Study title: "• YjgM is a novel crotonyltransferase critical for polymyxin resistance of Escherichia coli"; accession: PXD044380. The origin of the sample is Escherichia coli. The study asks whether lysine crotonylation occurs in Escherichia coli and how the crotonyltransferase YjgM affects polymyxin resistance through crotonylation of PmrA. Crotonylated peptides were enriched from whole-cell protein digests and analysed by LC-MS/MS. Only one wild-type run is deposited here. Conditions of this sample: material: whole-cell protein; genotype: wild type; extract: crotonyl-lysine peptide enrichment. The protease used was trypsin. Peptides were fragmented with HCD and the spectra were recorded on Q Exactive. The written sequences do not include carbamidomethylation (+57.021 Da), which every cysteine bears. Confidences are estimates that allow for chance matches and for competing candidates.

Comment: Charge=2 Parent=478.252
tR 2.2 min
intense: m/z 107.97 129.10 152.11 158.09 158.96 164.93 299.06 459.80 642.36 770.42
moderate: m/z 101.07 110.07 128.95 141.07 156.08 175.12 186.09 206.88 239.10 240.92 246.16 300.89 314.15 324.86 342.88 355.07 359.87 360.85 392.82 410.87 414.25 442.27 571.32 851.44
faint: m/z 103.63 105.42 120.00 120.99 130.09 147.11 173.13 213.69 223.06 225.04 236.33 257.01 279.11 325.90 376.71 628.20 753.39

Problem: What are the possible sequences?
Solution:
  NAQAEK[Crotonyl]AR: confident, 99%

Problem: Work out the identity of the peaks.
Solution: immonium Q = 101.07; a2 = 158.09; y1 = 175.12; b2 = 186.09; y2 = 246.16; b3 = 314.15; y6-H2O^2 = 376.71; y3 = 442.27; y4 = 571.32; y5 = 642.36; y6-NH3 = 753.39; y6 = 770.42